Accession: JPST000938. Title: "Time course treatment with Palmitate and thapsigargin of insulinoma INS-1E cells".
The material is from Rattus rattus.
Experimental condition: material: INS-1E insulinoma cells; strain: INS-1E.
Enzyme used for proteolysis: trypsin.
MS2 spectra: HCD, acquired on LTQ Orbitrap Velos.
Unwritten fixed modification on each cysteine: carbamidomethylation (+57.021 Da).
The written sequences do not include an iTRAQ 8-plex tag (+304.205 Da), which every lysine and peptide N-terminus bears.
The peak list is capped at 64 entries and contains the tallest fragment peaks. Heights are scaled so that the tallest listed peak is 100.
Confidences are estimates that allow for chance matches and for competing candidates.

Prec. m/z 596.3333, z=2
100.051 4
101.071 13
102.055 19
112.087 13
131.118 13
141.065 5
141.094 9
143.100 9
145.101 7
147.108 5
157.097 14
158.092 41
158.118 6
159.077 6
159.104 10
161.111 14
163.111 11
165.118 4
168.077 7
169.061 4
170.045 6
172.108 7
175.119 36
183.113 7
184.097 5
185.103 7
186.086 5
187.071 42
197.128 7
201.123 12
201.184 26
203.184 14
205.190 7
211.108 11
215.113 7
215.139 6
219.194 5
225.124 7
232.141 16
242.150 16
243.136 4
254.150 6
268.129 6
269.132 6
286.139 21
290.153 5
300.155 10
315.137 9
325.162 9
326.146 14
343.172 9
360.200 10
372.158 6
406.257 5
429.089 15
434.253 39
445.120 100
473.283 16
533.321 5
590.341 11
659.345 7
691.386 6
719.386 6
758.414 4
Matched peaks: 175.119 -> y1 +R, 232.141 -> y2 +G, 360.200 -> y3 +Q, 473.283 -> y4 +L, 659.345 -> y6 +GE, 758.414 -> y7 +V, 434.253 -> b1 +E, 533.321 -> b2 +V, 590.341 -> b3 +G, 719.386 -> b4 +E, 158.092 -> y1-NH3, 215.113 -> y2-NH3, 343.172 -> y3-NH3, 406.257 -> a1, 691.386 -> a4, 268.129 -> int(VGE-H2O), 286.139 -> int(VGE), 300.155 -> int(GEL), 101.071 -> imm. Q, 102.055 -> imm. E, 112.087 -> imm. R-NH3
Matches:
#1 EVGELQGR: 99%
Mods: only the fixed ones
Chemical formula: C43[13C]7H86N15[15N]O17
Monoisotopic mass: 1190.6562 Da
From protein: Myosin heavy chain 14 (Myh14, A0A8I6A9A3)
Protein positions: 936-943
Neutral mass: 1190.652 Da